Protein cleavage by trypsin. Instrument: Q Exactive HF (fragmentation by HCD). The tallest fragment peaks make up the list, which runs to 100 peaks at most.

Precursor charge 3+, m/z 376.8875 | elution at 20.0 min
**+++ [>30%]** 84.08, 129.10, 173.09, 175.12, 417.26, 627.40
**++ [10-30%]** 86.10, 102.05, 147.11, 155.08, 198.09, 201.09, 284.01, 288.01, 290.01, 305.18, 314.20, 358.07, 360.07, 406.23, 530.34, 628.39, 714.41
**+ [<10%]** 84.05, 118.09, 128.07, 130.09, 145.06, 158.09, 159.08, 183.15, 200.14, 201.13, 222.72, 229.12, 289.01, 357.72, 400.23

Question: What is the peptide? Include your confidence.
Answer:
- AKGSASPINKR (98%)

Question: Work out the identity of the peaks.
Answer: imm K-NH3 84.08, imm L/I 86.10, y1-NH3+ 158.09, y1+ 175.12, b2+ 200.14, y5++ 314.20, y6++ 357.72, y3-NH3+ 400.23, y3+ 417.26, y4+ 530.34, y5+ 627.40

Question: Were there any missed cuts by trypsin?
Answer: 2 skipped, after K2 and K10.

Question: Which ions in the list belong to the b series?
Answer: b2.

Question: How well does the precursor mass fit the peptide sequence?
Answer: Using the theoretical m/z of 376.8876, one obtains an error of -0.4 ppm.